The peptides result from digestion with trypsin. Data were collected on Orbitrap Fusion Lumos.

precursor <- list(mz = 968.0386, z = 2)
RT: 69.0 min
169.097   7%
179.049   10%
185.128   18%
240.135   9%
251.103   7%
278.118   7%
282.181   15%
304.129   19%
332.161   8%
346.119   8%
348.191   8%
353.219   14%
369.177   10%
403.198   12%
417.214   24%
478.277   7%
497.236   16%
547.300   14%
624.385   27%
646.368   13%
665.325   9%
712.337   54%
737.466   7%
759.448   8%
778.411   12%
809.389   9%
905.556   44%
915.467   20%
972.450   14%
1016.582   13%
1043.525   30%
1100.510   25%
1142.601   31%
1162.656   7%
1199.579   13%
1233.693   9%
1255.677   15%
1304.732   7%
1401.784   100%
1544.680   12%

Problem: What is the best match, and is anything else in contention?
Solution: IAYSVPAAEQPAIHQVIK, probability 0.99

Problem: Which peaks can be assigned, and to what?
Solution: b2 185.128, int(PAA) 240.135, int(PAI) 282.181, b3 348.191, int(PAAE) 369.177, b4-H2O 417.214, int(IHQV) 478.277, int(PAAEQ) 497.236, int(PAIHQ) 547.300, y5 624.385, int(PAIHQV) 646.368, y6 737.466, y8 905.556, y9-NH3 1016.582, y10 1162.656, y11 1233.693, y12 1304.732, y13 1401.784

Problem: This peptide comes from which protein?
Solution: VOC domain-containing protein (g.31381, A0A1B6G0D8, Cuerna arida), residues 156 to 173.

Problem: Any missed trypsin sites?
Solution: Missed sites: 0.